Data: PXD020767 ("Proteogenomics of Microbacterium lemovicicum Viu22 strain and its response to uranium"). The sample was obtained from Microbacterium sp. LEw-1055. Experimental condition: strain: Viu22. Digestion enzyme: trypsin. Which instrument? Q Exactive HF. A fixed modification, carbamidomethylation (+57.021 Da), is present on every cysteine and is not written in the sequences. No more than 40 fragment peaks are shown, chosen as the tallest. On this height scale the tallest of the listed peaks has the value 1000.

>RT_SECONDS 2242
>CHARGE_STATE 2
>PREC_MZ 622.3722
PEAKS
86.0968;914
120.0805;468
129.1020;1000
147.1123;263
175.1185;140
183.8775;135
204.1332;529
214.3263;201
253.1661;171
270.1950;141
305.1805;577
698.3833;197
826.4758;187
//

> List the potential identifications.
IRADLEKLTGK
How sure: 0.99

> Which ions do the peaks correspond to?
86.0968,Imm-L/I
129.1020,y1-H2O
147.1123,y1
204.1332,y2
253.1661,b2-NH3
270.1950,b2
305.1805,y3
698.3833,b6
826.4758,b7